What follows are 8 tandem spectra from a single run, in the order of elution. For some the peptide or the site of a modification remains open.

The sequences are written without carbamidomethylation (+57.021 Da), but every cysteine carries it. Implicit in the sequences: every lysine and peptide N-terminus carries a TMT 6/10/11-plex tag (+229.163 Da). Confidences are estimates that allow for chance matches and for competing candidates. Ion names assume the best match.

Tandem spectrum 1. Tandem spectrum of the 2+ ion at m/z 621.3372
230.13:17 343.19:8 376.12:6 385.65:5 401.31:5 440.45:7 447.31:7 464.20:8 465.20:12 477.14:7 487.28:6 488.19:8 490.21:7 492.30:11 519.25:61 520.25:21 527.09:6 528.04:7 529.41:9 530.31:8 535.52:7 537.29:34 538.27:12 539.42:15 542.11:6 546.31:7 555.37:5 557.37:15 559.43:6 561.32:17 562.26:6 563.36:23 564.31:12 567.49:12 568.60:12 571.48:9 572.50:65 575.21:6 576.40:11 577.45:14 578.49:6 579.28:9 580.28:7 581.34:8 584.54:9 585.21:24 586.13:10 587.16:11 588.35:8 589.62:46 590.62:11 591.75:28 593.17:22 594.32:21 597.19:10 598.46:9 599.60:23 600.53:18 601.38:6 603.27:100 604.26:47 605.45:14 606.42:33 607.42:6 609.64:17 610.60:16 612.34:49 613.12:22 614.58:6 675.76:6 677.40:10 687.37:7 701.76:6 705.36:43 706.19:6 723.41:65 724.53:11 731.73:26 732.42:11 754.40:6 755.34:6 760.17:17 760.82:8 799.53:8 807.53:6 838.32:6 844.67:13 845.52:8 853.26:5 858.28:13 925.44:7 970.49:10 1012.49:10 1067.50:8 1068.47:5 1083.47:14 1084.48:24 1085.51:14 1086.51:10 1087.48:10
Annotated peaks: 343.19 y3 +APR, 537.29 y5 +PP, 723.41 y7 +SV, 925.44 y9 +SD, 519.25 b3 +SSD, 606.42 b4 +S, 705.36 b5 +V, 970.49 b8 +PPA, 1067.50 b9 +P, 687.37 b5-H2O, 677.40 a5, 612.34 parent-H2O++, 538.27 y5 M+1, 607.42 b4 M+1, 706.19 b5 M+1, 724.53 y7 M+1, 1068.47 b9 M+1
Candidates: {"SSDSVPPAPR": "very strong"}
Mods: only the fixed ones
Calculated mass: 1240.6615 Da
Precursor mass error: -1.3 ppm

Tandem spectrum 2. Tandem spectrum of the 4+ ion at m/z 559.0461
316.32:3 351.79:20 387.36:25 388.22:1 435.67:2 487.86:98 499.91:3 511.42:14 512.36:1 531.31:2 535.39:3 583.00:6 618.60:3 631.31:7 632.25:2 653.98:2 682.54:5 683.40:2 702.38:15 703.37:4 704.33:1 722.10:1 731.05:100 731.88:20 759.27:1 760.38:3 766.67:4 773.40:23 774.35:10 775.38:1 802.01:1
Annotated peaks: 583.00 y10++, 618.60 y11++ +A, 653.98 y12++ +A, 682.54 y13++ +G, 731.05 y14++ +P, 487.86 y14+++, 766.67 y15++ +A, 511.42 y15+++, 631.31 b5, 702.38 b6 +A, 351.79 b6++, 773.40 b7 +A, 387.36 b7++, 499.91 b10++ +PGA, 632.25 b5 M+1, 703.37 b6 M+1, 774.35 b7 M+1
Candidates: {"TGGDAAAPGAAGTQAELPHRR": "strong"}
Mods: only the fixed ones
Calculated mass: 2232.1562 Da
Precursor mass error: -0.4 ppm

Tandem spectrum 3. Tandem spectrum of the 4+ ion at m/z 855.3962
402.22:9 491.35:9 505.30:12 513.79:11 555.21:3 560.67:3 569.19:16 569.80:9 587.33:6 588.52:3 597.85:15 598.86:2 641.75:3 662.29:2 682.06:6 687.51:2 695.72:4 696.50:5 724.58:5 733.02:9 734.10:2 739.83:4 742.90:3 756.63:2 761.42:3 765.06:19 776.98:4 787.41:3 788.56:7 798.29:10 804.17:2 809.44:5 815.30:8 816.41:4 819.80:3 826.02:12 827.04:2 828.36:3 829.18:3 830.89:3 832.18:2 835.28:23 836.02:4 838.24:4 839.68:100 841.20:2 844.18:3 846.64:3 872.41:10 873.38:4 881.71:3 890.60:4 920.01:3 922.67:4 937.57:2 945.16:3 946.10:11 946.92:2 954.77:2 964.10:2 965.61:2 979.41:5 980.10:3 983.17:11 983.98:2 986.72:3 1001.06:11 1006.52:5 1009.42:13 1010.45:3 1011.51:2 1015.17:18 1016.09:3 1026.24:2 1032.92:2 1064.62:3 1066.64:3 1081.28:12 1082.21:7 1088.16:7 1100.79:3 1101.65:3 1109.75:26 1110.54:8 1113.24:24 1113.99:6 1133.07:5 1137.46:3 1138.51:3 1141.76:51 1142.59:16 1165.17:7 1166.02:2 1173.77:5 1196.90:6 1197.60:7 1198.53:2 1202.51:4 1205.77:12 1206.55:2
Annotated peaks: 662.29 y6, 1202.51 y12, 765.06 y15++ +P[Oxidation]GR, 1015.17 y20++, 1113.24 y22++ +PV, 1141.76 y23++ +G, 1205.77 y24++ +Q, 402.22 b2 +GD, 587.33 b4 +QG, 872.41 b7 +PMG, 1009.42 b8 +H, 505.30 b8++, 1137.46 b9 +Q, 597.85 b10++ +G, 946.10 b17++, 569.19 b9++ or b4-H2O, 798.29 b6-NH3 or y24-H2O+++, 588.52 b4 M+1, 873.38 b7 M+1, 1010.45 b8 M+1
Candidates: {"GDQGPMGHQGPVGQEGEP[Oxidation]GRP[Oxidation]GSP[Oxidation]GLP[Oxidation]GM[Oxidation]P[Oxidation]GR": "moderate"}

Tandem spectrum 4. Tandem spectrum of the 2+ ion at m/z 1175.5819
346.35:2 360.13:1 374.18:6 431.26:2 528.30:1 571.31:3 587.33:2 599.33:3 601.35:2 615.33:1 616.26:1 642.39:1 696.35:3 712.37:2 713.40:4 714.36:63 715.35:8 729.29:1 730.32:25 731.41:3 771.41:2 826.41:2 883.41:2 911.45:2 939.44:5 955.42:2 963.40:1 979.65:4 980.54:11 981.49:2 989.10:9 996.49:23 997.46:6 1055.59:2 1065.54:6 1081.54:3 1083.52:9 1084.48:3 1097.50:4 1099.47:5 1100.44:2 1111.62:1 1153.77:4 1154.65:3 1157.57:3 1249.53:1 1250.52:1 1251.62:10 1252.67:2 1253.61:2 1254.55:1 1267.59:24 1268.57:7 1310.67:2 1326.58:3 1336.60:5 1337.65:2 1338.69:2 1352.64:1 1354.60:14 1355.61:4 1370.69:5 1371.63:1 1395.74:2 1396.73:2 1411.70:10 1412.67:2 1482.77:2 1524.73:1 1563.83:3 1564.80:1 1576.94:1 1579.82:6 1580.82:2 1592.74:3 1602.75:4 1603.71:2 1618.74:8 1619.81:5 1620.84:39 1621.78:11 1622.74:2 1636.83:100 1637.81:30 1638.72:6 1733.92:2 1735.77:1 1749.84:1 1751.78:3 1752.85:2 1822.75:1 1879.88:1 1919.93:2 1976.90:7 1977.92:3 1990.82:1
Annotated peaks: 360.13 y3 +GQR, 431.26 y4 +A, 601.35 y6 +GI, 826.41 y8 +PQ, 883.41 y9 +G, 1097.50 y11 +TP[Oxidation], 1267.59 y13 +P[Oxidation]G, 1411.70 y15 +GS, 1579.82 y17 +PA, 1636.83 y18 +G, 1751.78 y19 +D, 1976.90 y22 +PGA, 989.10 y22++, 374.18 b2 +GS, 528.30 b4 +PG, 599.33 b5 +A, 714.36 b6 +D, 771.41 b7 +G, 939.44 b9 +PA, 1083.52 b11 +GS, 1253.61 b13 +P[Oxidation]G, 1524.73 b16 +TP[Oxidation]G, 1621.78 b17 +P, 1749.84 b18 +Q, 1919.93 b20 +GI, 712.37 y7-NH3, 1618.74 y18-H2O, 696.35 b6-H2O, 1065.54 b11-H2O, 571.31 a5, 911.45 a9, 1055.59 a11, 1326.58 a14, 996.49 b10 or y10, 1354.60 b14 or y14, 715.35 b6 M+1, 1084.48 b11 M+1, 1254.55 b13 M+1, 1268.57 y13 M+1, 1412.67 y15 M+1, 1580.82 y17 M+1, 1622.74 b17 M+1, 1637.81 y18 M+1, 1752.85 y19 M+1, 1977.92 y22 M+1
Candidates: {"GSPGADGPAGSP[Oxidation]GTP[Oxidation]GPQGIAGQR": "weak"}

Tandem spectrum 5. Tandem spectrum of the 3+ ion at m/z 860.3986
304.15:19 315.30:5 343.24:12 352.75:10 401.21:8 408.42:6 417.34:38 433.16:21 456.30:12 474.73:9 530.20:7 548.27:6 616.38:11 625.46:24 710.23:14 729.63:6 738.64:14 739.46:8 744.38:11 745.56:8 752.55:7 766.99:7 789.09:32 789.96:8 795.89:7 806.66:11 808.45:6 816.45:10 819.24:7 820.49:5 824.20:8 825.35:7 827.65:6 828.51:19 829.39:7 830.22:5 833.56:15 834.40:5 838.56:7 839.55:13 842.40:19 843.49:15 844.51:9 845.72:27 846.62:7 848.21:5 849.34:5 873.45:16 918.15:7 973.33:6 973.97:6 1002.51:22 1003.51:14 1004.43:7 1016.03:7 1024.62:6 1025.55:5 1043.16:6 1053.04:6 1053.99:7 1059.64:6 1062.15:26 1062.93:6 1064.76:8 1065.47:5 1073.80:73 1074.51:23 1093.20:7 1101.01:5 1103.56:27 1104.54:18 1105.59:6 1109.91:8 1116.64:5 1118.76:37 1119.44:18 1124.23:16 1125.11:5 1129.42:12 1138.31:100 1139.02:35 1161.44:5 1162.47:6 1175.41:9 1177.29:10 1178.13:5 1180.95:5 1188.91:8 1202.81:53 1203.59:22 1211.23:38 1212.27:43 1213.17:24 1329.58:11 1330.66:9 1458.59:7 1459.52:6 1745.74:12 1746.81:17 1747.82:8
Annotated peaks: 304.15 y2 +ER, 433.16 y3 +E, 548.27 y4 +D, 352.75 y5++ +R, 474.73 y7++ +DE, 625.46 y10++ +ATE, 738.64 y12++ +PE, 789.09 y13++ +T, 918.15 y15++ +EE, 1062.15 y17++ +CQ, 1118.76 y18++ +L, 343.24 b1 +L, 456.30 b2 +L, 616.38 b3 +C, 744.38 b4 +Q, 873.45 b5 +E, 1002.51 b6 +E, 1103.56 b7 +T, 1329.58 b9 +PE, 1745.74 b13, 1016.03 b15++ +ER, 1073.80 b16++ +D, 1138.31 b17++ +E, 1202.81 b18++ +E, 530.20 y4-H2O, 1161.44 y9-NH3, 1458.59 y12-NH3, 1053.04 y17-H2O++, 315.30 a1, 417.34 y10+++ or y6++, 1003.51 b6 M+1, 1104.54 b7 M+1, 1330.66 b9 M+1, 1459.52 y12-NH3 M+1
Candidates: {"LLCQEETPEATEDERDEER via the M+1 peak": "very strong"}
Mods: only the fixed ones
Calculated mass: 2577.1703 Da

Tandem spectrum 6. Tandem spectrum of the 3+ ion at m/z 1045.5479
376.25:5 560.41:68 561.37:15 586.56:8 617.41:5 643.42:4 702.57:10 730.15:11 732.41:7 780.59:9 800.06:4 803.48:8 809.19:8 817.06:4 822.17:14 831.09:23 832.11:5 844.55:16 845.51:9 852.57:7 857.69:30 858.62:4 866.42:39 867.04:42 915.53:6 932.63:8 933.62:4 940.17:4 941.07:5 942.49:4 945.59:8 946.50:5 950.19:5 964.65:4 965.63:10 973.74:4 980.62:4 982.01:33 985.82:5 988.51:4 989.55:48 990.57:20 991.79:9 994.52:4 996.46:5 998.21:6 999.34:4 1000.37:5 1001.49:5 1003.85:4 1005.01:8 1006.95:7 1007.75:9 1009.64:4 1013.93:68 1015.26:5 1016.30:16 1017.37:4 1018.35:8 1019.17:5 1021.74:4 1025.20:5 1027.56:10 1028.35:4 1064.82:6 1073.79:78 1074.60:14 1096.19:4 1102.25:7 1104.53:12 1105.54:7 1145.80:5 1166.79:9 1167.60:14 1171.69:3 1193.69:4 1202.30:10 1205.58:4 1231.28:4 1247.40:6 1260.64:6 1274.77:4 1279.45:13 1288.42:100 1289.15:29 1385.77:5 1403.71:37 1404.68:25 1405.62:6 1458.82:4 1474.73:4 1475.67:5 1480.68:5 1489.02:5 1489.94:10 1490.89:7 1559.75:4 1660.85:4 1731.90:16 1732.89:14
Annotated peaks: 376.25 y1 +K, 560.41 y3 +PS, 732.41 y5 +GD, 845.51 y6 +L, 932.63 y7 +S, 989.55 y8 +G, 1104.53 y9 +N[Deamidated], 1205.58 y10 +T, 1403.71 y12 +PT, 702.57 y12++, 1474.73 y13 +A, 982.01 y18++, 945.59 b4, 1171.69 b6 +PE, 586.56 b6++, 1458.82 b9 +GTE, 730.15 b9++, 1559.75 b10 +T, 780.59 b10++, 1660.85 b11 +T, 831.09 b11++, 1731.90 b12 +A, 866.42 b12++, 965.63 b14++ +PT, 1016.30 b15++ +T, 1073.79 b16++ +N[Deamidated], 1102.25 b17++ +G, 1145.80 b18++ +S, 1202.30 b19++ +L, 1288.42 b21++ +GD, 857.69 b12-H2O++, 1279.45 b21-H2O++ or b21-NH3++, 561.37 y3 M+1, 933.62 y7 M+1, 946.50 b4 M+1, 990.57 y8 M+1, 1105.54 y9 M+1, 1404.68 y12 M+1, 1475.67 y13 M+1, 1732.89 b12 M+1
Candidates: {"TQEKPEGTETTAPTTN[Deamidated]GSLGDPSK": "very strong"}
Mods: deamidation on N16
Calculated mass: 3133.6235 Da
Precursor mass error: -0.5 ppm

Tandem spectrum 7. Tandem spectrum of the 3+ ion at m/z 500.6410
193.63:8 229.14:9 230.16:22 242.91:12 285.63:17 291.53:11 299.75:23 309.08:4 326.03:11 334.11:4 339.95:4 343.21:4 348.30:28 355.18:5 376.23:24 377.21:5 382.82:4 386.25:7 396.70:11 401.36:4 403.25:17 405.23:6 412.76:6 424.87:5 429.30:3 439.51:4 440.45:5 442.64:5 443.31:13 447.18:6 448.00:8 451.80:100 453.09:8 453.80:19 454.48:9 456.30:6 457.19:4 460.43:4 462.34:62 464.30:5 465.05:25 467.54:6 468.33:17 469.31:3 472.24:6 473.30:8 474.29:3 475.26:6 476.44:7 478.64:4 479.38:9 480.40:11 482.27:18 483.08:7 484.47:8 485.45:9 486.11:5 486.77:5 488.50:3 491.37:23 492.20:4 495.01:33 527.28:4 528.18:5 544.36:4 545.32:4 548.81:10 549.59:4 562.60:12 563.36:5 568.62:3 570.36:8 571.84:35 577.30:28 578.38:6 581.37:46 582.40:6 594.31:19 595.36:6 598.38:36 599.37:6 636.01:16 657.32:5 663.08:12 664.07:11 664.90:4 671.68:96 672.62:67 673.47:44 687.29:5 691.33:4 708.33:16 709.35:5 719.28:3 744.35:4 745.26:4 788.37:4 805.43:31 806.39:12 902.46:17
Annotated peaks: 376.23 y1 +K, 594.31 y2 +W[Dioxidation], 708.33 y3 +N, 805.43 y4 +P, 403.25 y4++, 902.46 y5 +P, 451.80 y5++, 386.25 b1 +R, 485.45 b2 +V, 598.38 b3 +L, 299.75 b3++, 348.30 b4++ +P, 396.70 b5++ +P, 453.80 b6++ +N, 577.30 y2-NH3, 468.33 b2-NH3, 581.37 b3-NH3, 570.36 a3, 495.01 parent-H2O+++, 377.21 y1 M+1, 469.31 b2-NH3 M+1, 578.38 y2-NH3 M+1, 582.40 b3-NH3 M+1, 595.36 y2 M+1, 599.37 b3 M+1, 709.35 y3 M+1, 806.39 y4 M+1
Candidates: {"RVLPPNW[Dioxidation]K": "strong"}
Mods: dioxidation on W7
Calculated mass: 1498.9026 Da
Precursor mass error: -0.9 ppm

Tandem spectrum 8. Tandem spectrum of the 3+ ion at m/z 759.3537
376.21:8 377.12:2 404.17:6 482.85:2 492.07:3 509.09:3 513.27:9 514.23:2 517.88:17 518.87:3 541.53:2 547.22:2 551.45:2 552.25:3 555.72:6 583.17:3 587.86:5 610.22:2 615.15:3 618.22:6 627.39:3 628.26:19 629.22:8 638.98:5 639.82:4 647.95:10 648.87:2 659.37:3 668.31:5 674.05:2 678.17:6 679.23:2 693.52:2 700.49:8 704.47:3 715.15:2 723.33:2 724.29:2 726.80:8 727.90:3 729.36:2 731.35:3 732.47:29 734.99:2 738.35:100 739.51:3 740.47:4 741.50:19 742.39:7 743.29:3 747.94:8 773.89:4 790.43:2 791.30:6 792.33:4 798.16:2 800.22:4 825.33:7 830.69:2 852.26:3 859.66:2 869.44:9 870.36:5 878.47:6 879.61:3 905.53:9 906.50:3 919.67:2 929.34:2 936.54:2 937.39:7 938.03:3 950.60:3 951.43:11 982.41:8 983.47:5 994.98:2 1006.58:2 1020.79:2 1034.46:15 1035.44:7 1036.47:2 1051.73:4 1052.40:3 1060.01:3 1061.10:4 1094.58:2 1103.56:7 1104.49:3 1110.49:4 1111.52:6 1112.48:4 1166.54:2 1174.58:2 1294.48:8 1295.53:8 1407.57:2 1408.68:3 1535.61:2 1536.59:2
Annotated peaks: 376.21 y3 +SNR, 513.27 y4 +H, 628.26 y5 +N[Deamidated], 741.50 y6 +L, 869.44 y7 +Q, 982.41 y8 +I, 1111.52 y9 +E, 905.53 b6, 1034.46 b7 +E, 517.88 b7++, 1294.48 b9 +ME, 647.95 b9++, 1407.57 b10 +I, 1535.61 b11 +Q, 951.43 b14++ +LN[Deamidated]H, 723.33 y6-H2O, 514.23 y4 M+1, 629.22 y5 M+1, 742.39 y6 M+1, 870.36 y7 M+1, 906.50 b6 M+1, 983.47 y8 M+1, 1035.44 b7 M+1, 1112.48 y9 M+1, 1536.59 b11 M+1
Candidates: {"M[Oxidation]EGDLNEMEIQLN[Deamidated]HSNR": "weak", "M[Oxidation]EGDLNEMEIQLNHSN[Deamidated]R": "very weak", "M[Oxidation]EGDLNEMEIQ[Deamidated]LNHSNR": "very weak"}
The fragments leave the site open.

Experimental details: The material is from Mus musculus. The study tests whether alternative complement pathway factor B (Cfb) is needed for sub-RPE deposit formation in Efemp1 R345W knock-in mice, a model with features of age-related macular degeneration. Eye proteomes from aged mice of different genotypes were compared by TMT11 multiplexed quantitative proteomics. All runs are fractions of one pooled labelled sample. Peptides were generated by digestion with trypsin. Note that the data were acquired on Orbitrap Fusion Lumos with CID fragmentation. MS2 resolution: low (0.5 m/z tolerance).